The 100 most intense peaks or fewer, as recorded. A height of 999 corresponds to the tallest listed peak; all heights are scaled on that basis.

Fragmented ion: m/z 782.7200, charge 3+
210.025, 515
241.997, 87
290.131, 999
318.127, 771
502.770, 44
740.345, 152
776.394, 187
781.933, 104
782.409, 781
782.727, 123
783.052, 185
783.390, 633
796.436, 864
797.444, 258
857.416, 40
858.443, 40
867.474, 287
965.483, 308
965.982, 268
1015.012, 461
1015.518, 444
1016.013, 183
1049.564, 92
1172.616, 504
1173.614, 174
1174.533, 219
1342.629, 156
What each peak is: 290.131 -> a2, 796.436 -> y7, 318.127 -> b2, 1172.616 -> y11, 1015.012 -> y18(2+), 1015.518 -> y18(2+) isotope, 965.483 -> y17(2+), 867.474 -> y8, 965.982 -> y17(2+) isotope, 797.444 -> y7 isotope, 1174.533 -> b9, 1016.013 -> y18(2+) 2nd isotope, 1173.614 -> y11 isotope, 1342.629 -> b11, 740.345 -> b12(2+), 502.770 -> y9(2+)
Proposed peptide: MWVNTYHEIPAHAPFGGYKK (prob. 90%)
Modified residues: none
Molecular formula: C111H156N28O27S
Precursor mass error: -1.4 ppm
Bonds covered: 6 of 19
From protein: Aldehyde dehydrogenase (aldA, Q88K06)
Observed mass: 2345.138 Da

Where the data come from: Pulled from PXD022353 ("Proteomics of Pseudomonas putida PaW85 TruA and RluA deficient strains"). Biological source: Pseudomonas putida KT2440. Conditions of this sample: strain: PaW85 (KT2440 isogenic); material: whole cells; genotype: wild type; medium: M9 glucose + casamino acids; time: mid-log phase. enzyme=trypsin. Acquisition instrument: LTQ Orbitrap XL.